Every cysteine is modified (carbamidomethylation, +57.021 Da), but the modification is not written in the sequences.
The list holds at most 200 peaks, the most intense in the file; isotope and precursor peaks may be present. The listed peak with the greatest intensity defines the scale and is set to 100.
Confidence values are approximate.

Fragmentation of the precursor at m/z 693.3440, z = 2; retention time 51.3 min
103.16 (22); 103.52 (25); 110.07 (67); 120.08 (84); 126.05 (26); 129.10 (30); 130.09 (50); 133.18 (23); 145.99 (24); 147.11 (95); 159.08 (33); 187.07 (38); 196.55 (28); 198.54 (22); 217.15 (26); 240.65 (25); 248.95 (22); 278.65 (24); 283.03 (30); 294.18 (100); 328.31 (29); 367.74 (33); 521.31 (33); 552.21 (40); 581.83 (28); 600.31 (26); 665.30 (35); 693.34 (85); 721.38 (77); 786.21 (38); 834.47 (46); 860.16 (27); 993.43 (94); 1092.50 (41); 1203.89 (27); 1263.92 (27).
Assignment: DANGGHLAEQVFK (confident)
Mods: none; Elemental formula: C60H92N18O20; Monoisotopic mass: 1384.6735 Da; Mass error: -0.1 ppm; Intensity explained: 66%; Cleavages seen: 7 of 12
Annotation: 147.11 [y1] | 294.18 [y2] | 521.31 [y4] | 721.38 [y6] | 834.47 [y7] | 600.31 [y11^2+] | 187.07 [b2] | 552.21 [b6] | 665.30 [b7] | 993.43 [b10] | 1092.50 [b11] | 129.10 [y1-H2O] | 130.09 [y1-NH3] | 159.08 [a2] | 693.34 [p^2+] | 110.07 [immonium H] | 120.08 [immonium F]

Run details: Sampled organism(s): Sparus aurata. Experimental condition: material: liver; trial: hypoxia; time: 48 h. The proteins had been digested by trypsin. The mass spectrometer was Q Exactive.